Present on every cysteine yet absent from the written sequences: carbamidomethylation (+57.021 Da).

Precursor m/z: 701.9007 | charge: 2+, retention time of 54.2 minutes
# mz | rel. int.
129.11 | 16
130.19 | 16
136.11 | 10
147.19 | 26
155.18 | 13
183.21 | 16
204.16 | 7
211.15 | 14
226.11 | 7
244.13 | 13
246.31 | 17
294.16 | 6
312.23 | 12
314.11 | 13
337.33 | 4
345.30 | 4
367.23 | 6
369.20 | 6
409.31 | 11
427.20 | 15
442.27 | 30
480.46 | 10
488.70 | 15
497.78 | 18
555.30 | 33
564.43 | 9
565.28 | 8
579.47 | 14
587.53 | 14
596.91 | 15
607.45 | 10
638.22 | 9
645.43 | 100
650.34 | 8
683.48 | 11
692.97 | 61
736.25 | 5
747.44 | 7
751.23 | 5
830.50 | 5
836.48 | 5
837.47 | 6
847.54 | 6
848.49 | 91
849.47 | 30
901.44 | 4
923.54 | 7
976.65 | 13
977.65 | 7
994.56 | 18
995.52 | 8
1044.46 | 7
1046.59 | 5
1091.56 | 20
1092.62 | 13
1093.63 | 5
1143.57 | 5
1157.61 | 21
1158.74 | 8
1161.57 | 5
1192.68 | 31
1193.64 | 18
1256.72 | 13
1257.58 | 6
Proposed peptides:
1) LPTDKPLASAYVK 99%
Modifications: none; Molecular formula: C65H107N15O19; Error: +0.1 ppm; Explained intensity: 73%; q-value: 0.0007; Precursor neutral mass: 1401.787 Da
Fragment ions: y1 (147.19) | y2 (246.31) | y6 (638.22) | y8 (848.49) | y9 (976.65) | y10 (1091.56) | y11 (1192.68) | y11²⁺ (596.91) | y12²⁺ (645.43) | b2 (211.15) | b3 (312.23) | b4 (427.20) | b5 (555.30) | b8 (836.48) | b9 (923.54) | b10 (994.56) | b10²⁺ (497.78) | b11 (1157.61) | b11²⁺ (579.47) | b12 (1256.72) | y1-H2O (129.11) | y7-H2O²⁺ (367.23) | y8-H2O (830.50) | b3-H2O (294.16) | b7-H2O (747.44) | a2 (183.21) | y3 or b4-H2O (409.31) | parent-H2O²⁺ (692.97) | imm. Y (136.11) | y8 M+1 (849.47) | b10 M+1 (995.52) | y10 M+1 (1092.62) | b11 M+1 (1158.74) | y11 M+1 (1193.64) | b12 M+1 (1257.58)

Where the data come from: The sample was prepared from Danio rerio. Embryos dissociated with collagenase I; exosomes isolated from supernatant by ultracentrifugation; GFP-trap enrichment; nanoLC C18 100 min gradient on Orbitrap Fusion, HCD with ion trap MS2. The sample: material: extracellular vesicles. The protease used was trypsin. Instrument: LTQ Orbitrap, HCD. Low-resolution MS/MS; allow 0.5 m/z on fragment masses.